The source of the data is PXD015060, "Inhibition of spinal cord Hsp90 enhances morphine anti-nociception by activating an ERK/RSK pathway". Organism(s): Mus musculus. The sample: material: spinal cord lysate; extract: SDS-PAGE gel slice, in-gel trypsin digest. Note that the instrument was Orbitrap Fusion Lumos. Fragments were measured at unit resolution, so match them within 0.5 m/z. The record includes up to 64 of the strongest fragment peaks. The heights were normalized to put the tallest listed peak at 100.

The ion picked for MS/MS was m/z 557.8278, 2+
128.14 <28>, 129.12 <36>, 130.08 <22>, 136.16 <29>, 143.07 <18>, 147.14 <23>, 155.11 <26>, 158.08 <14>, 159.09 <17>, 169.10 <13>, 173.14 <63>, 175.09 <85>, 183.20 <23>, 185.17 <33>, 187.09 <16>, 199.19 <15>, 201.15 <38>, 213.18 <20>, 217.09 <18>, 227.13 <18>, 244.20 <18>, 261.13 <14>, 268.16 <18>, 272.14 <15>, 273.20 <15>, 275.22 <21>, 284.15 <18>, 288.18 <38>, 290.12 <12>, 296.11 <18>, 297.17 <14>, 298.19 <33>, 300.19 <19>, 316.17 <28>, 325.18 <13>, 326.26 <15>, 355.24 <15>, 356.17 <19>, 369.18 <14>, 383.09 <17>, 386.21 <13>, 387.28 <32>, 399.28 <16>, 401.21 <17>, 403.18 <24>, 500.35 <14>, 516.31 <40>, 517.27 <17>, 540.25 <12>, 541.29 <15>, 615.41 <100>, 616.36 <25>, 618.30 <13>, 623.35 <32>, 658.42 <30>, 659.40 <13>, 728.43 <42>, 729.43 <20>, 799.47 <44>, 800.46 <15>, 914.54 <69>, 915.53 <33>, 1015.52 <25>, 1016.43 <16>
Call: VTDAIVLLDR (probable, 90%); VIESK[Acetyl]EVLR (outside chance, 5%)
Modifications: none | Calculated mass: 1113.6394 Da | Precursor error: +1.5 ppm | Bonds covered: 9 of 9 | Observed mass: 1113.641 Da | Stretches of unproven order: none
Annotation (best match):
128.14 <28> (?), 129.12 <36> (?), 130.08 <22> (?), 136.16 <29> (?), 143.07 <18> (?), 147.14 <23> (?), 155.11 <26> (?), 158.08 <14> (y1-NH3), 159.09 <17> (?), 169.10 <13> (?), 173.14 <63> (a2), 175.09 <85> (y1), 183.20 <23> (b2-H2O), 185.17 <33> (?), 187.09 <16> (?), 199.19 <15> (?), 201.15 <38> (b2), 213.18 <20> (?), 217.09 <18> (?), 227.13 <18> (?), 244.20 <18> (?), 261.13 <14> (?), 268.16 <18> (?), 272.14 <15> (y2-H2O), 273.20 <15> (?), 275.22 <21> (?), 284.15 <18> (?), 288.18 <38> (a3), 290.12 <12> (y2), 296.11 <18> (?), 297.17 <14> (?), 298.19 <33> (b3-H2O), 300.19 <19> (?), 316.17 <28> (b3), 325.18 <13> (?), 326.26 <15> (?), 355.24 <15> (?), 356.17 <19> (?), 369.18 <14> (b4-H2O), 383.09 <17> (?), 386.21 <13> (y3-NH3), 387.28 <32> (b4), 399.28 <16> (?), 401.21 <17> (?), 403.18 <24> (y3), 500.35 <14> (b5), 516.31 <40> (y4), 517.27 <17> (y4 iso1), 540.25 <12> (?), 541.29 <15> (?), 615.41 <100> (y5), 616.36 <25> (y5 iso1), 618.30 <13> (?), 623.35 <32> (?), 658.42 <30> (?), 659.40 <13> (?), 728.43 <42> (y6), 729.43 <20> (y6 iso1), 799.47 <44> (y7), 800.46 <15> (y7 iso1), 914.54 <69> (y8), 915.53 <33> (y8 iso1), 1015.52 <25> (y9), 1016.43 <16> (y9 iso1)